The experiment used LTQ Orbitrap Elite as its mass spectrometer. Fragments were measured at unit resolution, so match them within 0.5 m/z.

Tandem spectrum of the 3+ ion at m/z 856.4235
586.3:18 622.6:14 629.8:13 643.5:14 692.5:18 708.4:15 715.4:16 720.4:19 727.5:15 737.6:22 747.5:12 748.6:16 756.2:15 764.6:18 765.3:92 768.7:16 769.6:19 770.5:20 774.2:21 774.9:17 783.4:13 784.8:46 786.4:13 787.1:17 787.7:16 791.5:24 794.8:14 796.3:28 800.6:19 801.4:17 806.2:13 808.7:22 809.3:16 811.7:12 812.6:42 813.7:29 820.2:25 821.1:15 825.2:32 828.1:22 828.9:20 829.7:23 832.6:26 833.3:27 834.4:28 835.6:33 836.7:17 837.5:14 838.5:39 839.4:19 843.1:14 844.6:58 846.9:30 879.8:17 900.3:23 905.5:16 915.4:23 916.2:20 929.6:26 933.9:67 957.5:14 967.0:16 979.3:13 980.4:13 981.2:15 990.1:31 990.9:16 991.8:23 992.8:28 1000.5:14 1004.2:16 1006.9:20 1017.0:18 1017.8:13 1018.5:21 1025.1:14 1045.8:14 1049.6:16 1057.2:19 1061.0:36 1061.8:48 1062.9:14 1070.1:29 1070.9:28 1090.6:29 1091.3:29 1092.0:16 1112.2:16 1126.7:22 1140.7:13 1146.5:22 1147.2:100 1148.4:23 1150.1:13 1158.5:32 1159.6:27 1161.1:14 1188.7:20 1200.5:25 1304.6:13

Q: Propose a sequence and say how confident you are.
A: APFLC[Carbamidomethyl]LPEAHKDMGATLEWQPR (very strong)

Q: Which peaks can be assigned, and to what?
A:
- y16++, 933.9
- y13++ or b14++, 784.8
- y17++, 990.1
- y18++, 1070.1
- y7, 929.6
- b18++, 991.8
- y19++, 1126.7
- y4, 586.3
- y5, 715.4
- y8, 1000.5

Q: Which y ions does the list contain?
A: y4, y5, y7, y8, y16, y17, y18 and y19.

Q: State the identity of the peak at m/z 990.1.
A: At m/z 990.1 the ion is y17++, which denotes the last 17 residues (LPEAHKDMGATLEWQPR), charge 2+.